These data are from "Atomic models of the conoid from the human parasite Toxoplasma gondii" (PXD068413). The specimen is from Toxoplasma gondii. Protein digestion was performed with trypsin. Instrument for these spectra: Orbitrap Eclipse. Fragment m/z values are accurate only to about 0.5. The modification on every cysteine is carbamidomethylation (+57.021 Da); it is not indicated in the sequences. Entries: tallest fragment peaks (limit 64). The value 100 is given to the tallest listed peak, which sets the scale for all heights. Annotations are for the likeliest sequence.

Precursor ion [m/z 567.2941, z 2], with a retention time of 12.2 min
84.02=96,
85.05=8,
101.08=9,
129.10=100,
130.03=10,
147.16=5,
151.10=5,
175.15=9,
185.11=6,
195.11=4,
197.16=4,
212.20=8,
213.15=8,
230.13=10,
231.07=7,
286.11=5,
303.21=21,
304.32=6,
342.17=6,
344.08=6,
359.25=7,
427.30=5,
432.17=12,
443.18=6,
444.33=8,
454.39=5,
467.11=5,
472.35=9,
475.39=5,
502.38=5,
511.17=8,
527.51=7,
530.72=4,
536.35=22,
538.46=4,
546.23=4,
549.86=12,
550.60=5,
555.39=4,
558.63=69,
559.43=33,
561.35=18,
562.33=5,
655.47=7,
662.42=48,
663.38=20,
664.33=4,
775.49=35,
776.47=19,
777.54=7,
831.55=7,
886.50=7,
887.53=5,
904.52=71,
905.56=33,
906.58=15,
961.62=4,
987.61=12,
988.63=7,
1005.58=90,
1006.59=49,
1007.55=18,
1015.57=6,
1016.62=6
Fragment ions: y1 +R = 175.15, y2 +Q = 303.21, y3 +E = 432.17, y4 +E = 561.35, y5 +T = 662.42, y6 +L = 775.49, y7 +E = 904.52, y8 +T = 1005.58, b2 +KT = 230.13, b3 +E = 359.25, b4 +L = 472.35, b7 +TEE = 831.55, y7-H2O = 886.50, y8-H2O = 987.61, b2-H2O = 212.20, b3-NH3 = 342.17, b4-H2O = 454.39, b5-H2O = 555.39, a1 = 101.08, precursor-H2O^2 = 558.63, y4 13C = 562.33, y5 13C = 663.38, y6 13C = 776.47, y7 13C = 905.56, y8-H2O 13C = 988.63, y8 13C = 1006.59
Leading candidate: KTELTEEQR
Est. probability: 0.99
Molecular formula: C46H80N14O19; Matched intensity: 55%; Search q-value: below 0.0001; Species: Toxoplasma gondii; Order taken from the database: none